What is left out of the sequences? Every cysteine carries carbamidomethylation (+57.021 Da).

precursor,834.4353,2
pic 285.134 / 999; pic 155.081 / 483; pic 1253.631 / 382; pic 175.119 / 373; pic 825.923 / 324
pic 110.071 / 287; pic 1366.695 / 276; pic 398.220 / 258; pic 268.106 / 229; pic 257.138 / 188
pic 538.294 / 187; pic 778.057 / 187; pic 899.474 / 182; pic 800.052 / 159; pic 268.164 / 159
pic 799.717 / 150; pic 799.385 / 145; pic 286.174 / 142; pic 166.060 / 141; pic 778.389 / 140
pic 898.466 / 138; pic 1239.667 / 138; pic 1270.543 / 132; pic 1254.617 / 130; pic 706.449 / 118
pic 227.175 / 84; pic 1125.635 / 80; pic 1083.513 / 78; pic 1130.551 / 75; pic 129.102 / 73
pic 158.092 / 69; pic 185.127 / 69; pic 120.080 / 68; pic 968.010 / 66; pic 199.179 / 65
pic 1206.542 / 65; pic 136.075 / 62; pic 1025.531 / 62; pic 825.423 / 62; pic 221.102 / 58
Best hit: FHIGINRYELYSR (0.90)
Modifications: none
Chemical formula: C77H114N22O20
Theoretical neutral mass: 1666.8580 Da
Explained intensity: 51%
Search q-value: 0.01
Protein's organism: Homo sapiens
Ions assigned: imm(H) at 110.071; imm(F) at 120.080; imm(Y) at 136.075; y1-17 at 158.092; y1 at 175.119; a2 at 257.138; b2 at 285.134; b3 at 398.220; y4 at 538.294; precursor-18^2 at 825.423; precursor-17^2 at 825.923; y8-17 at 1083.513; y10-17 at 1253.631; y11-17 at 1366.695

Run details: The biological source of the sample is Homo sapiens. Sample conditions: strain: HepG2; material: cells; genotype: FLAG-tagged Fam20C overexpression; extract: anti-FLAG immunoprecipitation, in-gel digest. The proteins had been digested by trypsin. Spectra from Q Exactive, fragmentation method HCD.